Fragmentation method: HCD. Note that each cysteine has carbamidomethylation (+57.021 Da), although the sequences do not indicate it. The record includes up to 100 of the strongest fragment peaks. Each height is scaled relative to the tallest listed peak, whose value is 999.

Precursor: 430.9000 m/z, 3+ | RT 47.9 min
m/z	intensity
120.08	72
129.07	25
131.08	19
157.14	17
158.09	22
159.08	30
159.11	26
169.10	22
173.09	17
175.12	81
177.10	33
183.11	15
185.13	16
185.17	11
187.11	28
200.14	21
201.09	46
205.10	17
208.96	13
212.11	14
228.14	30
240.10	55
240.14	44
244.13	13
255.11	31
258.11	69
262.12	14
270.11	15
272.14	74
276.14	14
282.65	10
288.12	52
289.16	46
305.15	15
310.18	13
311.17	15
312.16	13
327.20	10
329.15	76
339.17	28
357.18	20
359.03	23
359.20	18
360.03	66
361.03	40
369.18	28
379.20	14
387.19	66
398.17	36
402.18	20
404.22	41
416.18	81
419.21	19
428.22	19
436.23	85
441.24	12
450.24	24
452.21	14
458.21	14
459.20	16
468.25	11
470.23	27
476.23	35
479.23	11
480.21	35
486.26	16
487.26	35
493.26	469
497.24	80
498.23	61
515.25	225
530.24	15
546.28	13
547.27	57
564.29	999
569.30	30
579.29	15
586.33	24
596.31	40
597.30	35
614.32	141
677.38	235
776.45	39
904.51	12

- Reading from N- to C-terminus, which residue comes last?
  That is arginine (R).

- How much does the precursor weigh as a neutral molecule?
  In daltons, 1289.678, from (m/z − 1.00728) × 3.

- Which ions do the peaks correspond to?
  imm. F at 120.08 | internal AG at 129.07 | internal SA-CO at 131.08 | internal IA-CO at 157.14 | y1-NH3 at 158.09 | internal SA at 159.08 | a2 at 159.11 | b2-H2O at 169.10 | internal AE-CO at 173.09 | y1 at 175.12 | internal GF-CO at 177.10 | internal IA at 185.13 | b2 at 187.11 | internal QV-CO at 200.14 | internal AE at 201.09 | internal GF at 205.10 | internal QV at 228.14 | internal EQ-H2O at 240.10 | b3-H2O at 240.14 | internal EQ at 258.11 | internal FN at 262.12 | internal SAE-H2O at 270.11 | y2-NH3 at 272.14 | internal AGF at 276.14 | y5^2 at 282.65 | internal SAE at 288.12 | y2 at 289.16 | internal AEQ at 329.15 | internal EQV-H2O at 339.17 | internal EQV at 357.18 | b4-H2O at 369.18 | b4 at 387.19 | internal SAEQ at 416.18 | y3-NH3 at 419.21 | internal AEQV at 428.22 | y3 at 436.23 | y4-NH3 at 476.23 | a5 at 487.26 | y4 at 493.26 | b5-H2O at 497.24 | b5-NH3 at 498.23 | b5 at 515.25 | y5-NH3 at 547.27 | y5 at 564.29 | a6 at 586.33 | y11^2 at 596.31 | b6-NH3 at 597.30 | b6 at 614.32 | y6 at 677.38 | y7 at 776.45 | y8 at 904.51

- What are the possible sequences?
  VSAEQVIAGFNR (very high)

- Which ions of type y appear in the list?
  y1, y2, y3, y4, y5, y6, y7, y8 and y11.

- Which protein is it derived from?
  Prefoldin subunit 2 (PFDN2, Q9UHV9), residues 21 to 32.